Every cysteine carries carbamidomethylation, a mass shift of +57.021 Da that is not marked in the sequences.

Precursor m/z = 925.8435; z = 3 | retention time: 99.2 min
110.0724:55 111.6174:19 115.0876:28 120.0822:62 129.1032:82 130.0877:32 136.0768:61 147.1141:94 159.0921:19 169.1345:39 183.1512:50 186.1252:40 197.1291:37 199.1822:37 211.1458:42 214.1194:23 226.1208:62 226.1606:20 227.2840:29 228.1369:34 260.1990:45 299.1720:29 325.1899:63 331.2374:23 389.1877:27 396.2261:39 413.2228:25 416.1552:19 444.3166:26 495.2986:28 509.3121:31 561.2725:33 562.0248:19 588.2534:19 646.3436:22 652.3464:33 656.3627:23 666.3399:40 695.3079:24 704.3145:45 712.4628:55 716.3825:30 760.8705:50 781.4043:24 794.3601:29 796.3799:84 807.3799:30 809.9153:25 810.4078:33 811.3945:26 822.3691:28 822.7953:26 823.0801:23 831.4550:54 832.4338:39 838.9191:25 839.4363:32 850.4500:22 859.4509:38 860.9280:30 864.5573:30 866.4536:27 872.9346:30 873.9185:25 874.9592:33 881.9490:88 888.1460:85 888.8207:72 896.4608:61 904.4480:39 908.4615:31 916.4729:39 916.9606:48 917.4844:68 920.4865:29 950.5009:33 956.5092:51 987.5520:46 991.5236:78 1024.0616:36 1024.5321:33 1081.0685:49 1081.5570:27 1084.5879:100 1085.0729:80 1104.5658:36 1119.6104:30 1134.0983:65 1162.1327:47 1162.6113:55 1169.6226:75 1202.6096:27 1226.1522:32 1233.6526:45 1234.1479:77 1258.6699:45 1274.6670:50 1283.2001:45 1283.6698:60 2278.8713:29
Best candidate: IPVQAVWAGWGHASENPKLPELLLK plus a sodium ion in place of a proton (+21.982 Da), site not determined
Est. probability: 40%
Alternatives: none
Neutral mass: 2774.509 Da
Peak identities: 147.1141 is y(1), 260.1990 is y(2), 712.4628 is y(6), 991.5236 is y(18)++, 1084.5879 is y(19)++, 1134.0983 is y(20)++, 1169.6226 is y(21)++, 1233.6526 is y(22)++, 1283.2001 is y(23)++, 888.1460 is y(24)+++, 211.1458 is b(2), 509.3121 is b(5), 1081.0685 is b(20)++, 1258.6699 is b(23)++, 129.1032 is y(1)-H2O, 130.0877 is y(1)-NH3, 1274.6670 is y(23)-NH3++, 183.1512 is a(2), 299.1720 is int(VQA), 325.1899 is int(PVQ), 396.2261 is int(PVQA), 495.2986 is int(PVQAV), 110.0724 is imm. H, 159.0921 is imm. W, 1234.1479 is y(22)++ iso1

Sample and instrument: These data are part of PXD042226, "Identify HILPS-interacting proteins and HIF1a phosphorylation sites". The specimen is from Homo sapiens. Experimental condition: material: RNA pull-down eluate; treatment: bait: biotinylated sense HILPS RNA. Proteolysis was carried out with trypsin. These are HCD spectra acquired on Q Exactive.